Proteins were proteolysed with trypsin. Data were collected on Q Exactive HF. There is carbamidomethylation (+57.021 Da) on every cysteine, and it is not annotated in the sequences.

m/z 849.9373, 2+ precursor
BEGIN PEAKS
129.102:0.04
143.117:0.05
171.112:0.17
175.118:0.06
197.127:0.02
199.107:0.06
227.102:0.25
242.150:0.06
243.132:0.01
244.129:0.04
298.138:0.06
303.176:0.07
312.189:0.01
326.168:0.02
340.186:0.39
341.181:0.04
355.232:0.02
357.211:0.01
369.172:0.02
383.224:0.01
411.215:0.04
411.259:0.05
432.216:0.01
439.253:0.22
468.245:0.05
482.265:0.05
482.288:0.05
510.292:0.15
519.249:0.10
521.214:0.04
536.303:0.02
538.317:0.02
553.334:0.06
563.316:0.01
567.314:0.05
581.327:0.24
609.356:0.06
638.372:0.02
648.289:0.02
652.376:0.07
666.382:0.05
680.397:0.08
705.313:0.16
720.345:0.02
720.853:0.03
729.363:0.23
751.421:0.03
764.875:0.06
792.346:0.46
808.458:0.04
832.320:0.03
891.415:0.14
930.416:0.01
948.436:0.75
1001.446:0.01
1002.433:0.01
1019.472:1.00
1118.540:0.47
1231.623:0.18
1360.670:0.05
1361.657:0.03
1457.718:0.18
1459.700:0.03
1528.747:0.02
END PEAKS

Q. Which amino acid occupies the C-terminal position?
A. Arginine (R)

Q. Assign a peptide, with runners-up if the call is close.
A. VAAPELVAGVSGESEQR [high]

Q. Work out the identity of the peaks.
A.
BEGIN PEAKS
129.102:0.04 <unknown>
143.117:0.05 <a2>
171.112:0.17 <b2>
175.118:0.06 <y1>
197.127:0.02 <unknown>
199.107:0.06 <int(PE-CO)>
227.102:0.25 <int(PE)>
242.150:0.06 <b3>
243.132:0.01 <int(EL)>
244.129:0.04 <int(GVS)>
298.138:0.06 <int(APE)>
303.176:0.07 <y2>
312.189:0.01 <unknown>
326.168:0.02 <unknown>
340.186:0.39 <int(PEL)>
341.181:0.04 <unknown>
355.232:0.02 <unknown>
357.211:0.01 <unknown>
369.172:0.02 <unknown>
383.224:0.01 <unknown>
411.215:0.04 <unknown>
411.259:0.05 <unknown>
432.216:0.01 <y3>
439.253:0.22 <int(PELV)>
468.245:0.05 <b5>
482.265:0.05 <unknown>
482.288:0.05 <unknown>
510.292:0.15 <int(PELVA)>
519.249:0.10 <y4>
521.214:0.04 <unknown>
536.303:0.02 <unknown>
538.317:0.02 <unknown>
553.334:0.06 <a6>
563.316:0.01 <b6-H2O>
567.314:0.05 <int(PELVAG)>
581.327:0.24 <b6>
609.356:0.06 <unknown>
638.372:0.02 <unknown>
648.289:0.02 <y5>
652.376:0.07 <unknown>
666.382:0.05 <unknown>
680.397:0.08 <b7>
705.313:0.16 <y6>
720.345:0.02 <unknown>
720.853:0.03 <y14-NH3++>
729.363:0.23 <y14++>
751.421:0.03 <unknown>
764.875:0.06 <y15++>
792.346:0.46 <y7>
808.458:0.04 <b9>
832.320:0.03 <unknown>
891.415:0.14 <y8>
930.416:0.01 <y9-H2O>
948.436:0.75 <y9>
1001.446:0.01 <unknown>
1002.433:0.01 <unknown>
1019.472:1.00 <y10>
1118.540:0.47 <y11>
1231.623:0.18 <y12>
1360.670:0.05 <y13>
1361.657:0.03 <unknown>
1457.718:0.18 <y14>
1459.700:0.03 <unknown>
1528.747:0.02 <y15>
END PEAKS

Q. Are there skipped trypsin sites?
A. None present.

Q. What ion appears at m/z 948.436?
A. m/z 948.436 is identified as y9, representing the last 9 residues (GVSGESEQR), charge 1+.